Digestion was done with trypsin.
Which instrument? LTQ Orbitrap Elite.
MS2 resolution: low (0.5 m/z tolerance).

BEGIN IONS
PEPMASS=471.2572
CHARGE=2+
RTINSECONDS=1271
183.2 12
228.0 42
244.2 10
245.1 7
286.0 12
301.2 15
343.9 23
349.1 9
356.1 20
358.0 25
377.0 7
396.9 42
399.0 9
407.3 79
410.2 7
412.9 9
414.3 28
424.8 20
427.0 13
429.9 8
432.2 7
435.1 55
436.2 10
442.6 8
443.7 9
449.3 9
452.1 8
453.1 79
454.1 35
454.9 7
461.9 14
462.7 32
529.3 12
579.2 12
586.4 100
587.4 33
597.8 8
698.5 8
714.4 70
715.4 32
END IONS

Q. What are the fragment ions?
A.
244.2	y2 +PK
301.2	y3 +G
414.3	y4 +I
529.3	y5 +D
586.4	y6 +G
714.4	y7 +Q
358.0	y7^2+
407.3	y8^2+ +V
356.1	b4
698.5	b8
462.7	parent-H2O^2+
587.4	y6 isotope
715.4	y7 isotope

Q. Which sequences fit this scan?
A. AGVQGDIGPK
Confidence: 99%
Also possible: none

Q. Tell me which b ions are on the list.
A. b4 and b8.

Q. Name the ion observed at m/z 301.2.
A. Ion y3 is the peak at m/z 301.2: the last 3 residues (GPK), charge 1+.

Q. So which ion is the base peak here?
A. You are looking at y6 at m/z 586.4, which corresponds to the last 6 residues (GDIGPK), charge 1+.

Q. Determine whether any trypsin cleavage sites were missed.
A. No, none.